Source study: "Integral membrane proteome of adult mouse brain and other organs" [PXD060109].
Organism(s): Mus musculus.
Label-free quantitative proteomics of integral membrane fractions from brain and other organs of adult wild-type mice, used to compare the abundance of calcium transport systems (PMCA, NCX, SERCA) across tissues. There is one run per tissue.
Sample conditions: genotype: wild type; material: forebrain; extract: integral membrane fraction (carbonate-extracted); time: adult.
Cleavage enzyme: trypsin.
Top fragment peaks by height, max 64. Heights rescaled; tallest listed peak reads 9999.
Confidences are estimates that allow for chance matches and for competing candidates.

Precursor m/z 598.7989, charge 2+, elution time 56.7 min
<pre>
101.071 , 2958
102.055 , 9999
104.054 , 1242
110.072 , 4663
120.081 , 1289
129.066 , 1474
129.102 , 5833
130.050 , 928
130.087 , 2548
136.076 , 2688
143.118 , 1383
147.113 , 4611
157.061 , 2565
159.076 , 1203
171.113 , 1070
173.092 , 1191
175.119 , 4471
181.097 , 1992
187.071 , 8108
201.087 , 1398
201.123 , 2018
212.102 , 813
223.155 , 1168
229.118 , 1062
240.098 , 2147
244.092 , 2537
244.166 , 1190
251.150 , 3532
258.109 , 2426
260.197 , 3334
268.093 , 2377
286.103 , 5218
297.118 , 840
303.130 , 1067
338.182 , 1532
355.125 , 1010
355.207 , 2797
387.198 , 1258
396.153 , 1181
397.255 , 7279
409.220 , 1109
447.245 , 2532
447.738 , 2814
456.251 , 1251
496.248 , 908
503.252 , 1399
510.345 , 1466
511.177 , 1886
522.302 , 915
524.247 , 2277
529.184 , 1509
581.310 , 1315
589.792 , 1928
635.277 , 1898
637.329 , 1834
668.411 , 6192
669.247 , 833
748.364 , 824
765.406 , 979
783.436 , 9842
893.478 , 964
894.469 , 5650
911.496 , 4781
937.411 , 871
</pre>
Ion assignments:
- 147.11: y1 +K
- 260.20: y2 +L
- 397.26: y3 +H
- 510.35: y4 +I
- 668.41: y6 +AS
- 783.44: y7 +D
- 911.50: y8 +Q
- 456.25: y8(2+)
- 157.06: b2 +(+27.99)-AG
- 286.10: b3 +E
- 529.18: b5 +QD
- 129.10: y1-H2O
- 130.09: y1-NH3
- 893.48: y8-H2O
- 894.47: y8-NH3
- 447.25: y8-H2O(2+)
- 447.74: y8-NH3(2+)
- 268.09: b3-H2O
- 396.15: b4-H2O
- 511.18: b5-H2O
- 669.25: b7-H2O
- 129.07: a2
- 258.11: a3
- 589.79: prec-H2O(2+)
- 159.08: internal AS
- 187.07: internal GE
- 201.12: internal SI
- 223.16: internal IH-CO
- 244.09: internal QD
- 251.15: internal IH
- 338.18: internal SIH
- 409.22: internal ASIH
- 101.07: imm. Q
- 102.06: imm. E
- 110.07: imm. H
Suggested sequence: (+27.99)-AGEQDASIHLK (prob. 75%)
Neutral mass: 1195.583 Da